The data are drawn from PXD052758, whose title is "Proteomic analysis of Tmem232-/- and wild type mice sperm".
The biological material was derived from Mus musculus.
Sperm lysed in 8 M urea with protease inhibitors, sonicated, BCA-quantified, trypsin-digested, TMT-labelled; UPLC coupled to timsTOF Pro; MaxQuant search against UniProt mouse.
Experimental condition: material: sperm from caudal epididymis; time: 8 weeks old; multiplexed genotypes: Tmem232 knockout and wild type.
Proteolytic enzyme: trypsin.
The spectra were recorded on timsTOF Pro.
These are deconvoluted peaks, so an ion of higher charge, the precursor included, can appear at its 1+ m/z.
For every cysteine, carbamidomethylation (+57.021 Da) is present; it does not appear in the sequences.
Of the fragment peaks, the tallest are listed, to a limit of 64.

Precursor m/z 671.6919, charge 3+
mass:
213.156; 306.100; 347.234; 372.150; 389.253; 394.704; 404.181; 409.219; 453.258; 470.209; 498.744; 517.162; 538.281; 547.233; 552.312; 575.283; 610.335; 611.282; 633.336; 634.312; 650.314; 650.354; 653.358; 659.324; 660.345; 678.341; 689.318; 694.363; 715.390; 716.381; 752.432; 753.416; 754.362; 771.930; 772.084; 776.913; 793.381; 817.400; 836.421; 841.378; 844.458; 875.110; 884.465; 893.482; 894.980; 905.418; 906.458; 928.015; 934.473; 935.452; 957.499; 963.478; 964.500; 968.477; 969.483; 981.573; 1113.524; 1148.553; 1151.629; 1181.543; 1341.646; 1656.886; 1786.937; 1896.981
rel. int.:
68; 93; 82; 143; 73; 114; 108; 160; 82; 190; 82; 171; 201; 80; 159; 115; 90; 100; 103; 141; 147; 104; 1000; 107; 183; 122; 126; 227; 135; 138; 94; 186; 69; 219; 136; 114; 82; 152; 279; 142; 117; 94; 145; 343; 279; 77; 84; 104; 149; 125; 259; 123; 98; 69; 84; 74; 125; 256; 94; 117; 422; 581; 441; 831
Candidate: VQENLLASGVDLVTYITR, carrying a sodium ion in place of a proton (+21.982 Da) at an undetermined site (fairly confident)
Protein: V-type proton ATPase subunit C 1 (Atp6v1c1, Q9Z1G3)
Position in protein: 87-104
Organism: Mus musculus
Assignments:
- 372.150: internal QEN
- 389.253: y3
- 552.312: y4
- 653.358: y5
- 715.390: y13^2
- 752.432: y6
- 771.930: y14^2
- 884.465: y16-H2O^2
- 893.482: y16^2
- 957.499: y17^2
- 1148.553: b11
- 1656.886: y15
- 1896.981: y17-NH3